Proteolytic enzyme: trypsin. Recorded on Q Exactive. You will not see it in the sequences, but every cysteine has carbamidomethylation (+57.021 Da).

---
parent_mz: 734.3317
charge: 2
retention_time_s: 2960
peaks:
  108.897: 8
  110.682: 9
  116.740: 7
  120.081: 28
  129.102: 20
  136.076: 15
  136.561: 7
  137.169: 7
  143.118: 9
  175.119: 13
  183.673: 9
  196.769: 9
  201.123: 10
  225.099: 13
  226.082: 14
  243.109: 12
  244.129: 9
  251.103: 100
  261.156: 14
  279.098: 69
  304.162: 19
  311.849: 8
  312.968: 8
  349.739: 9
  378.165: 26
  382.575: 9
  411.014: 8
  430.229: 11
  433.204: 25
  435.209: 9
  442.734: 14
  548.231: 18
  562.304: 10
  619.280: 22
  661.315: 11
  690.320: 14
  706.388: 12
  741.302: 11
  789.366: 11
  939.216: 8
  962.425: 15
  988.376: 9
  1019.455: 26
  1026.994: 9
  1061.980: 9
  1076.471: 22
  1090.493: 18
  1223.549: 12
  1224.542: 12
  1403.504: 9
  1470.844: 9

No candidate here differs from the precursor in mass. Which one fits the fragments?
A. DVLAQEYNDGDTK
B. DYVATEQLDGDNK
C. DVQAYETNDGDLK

B
Matched b and y ion counts: 0 for A, 9 for B and 1 for C.

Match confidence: near certain
Fragment matches: 129.102 y1-H2O; 136.076 Y immonium; 244.129 y2-NH3; 251.103 a2; 261.156 y2; 279.098 b2; 378.165 b3; 433.204 y4; 548.231 y5; 661.315 y6; 789.366 y7; 1019.455 y9; 1090.493 y10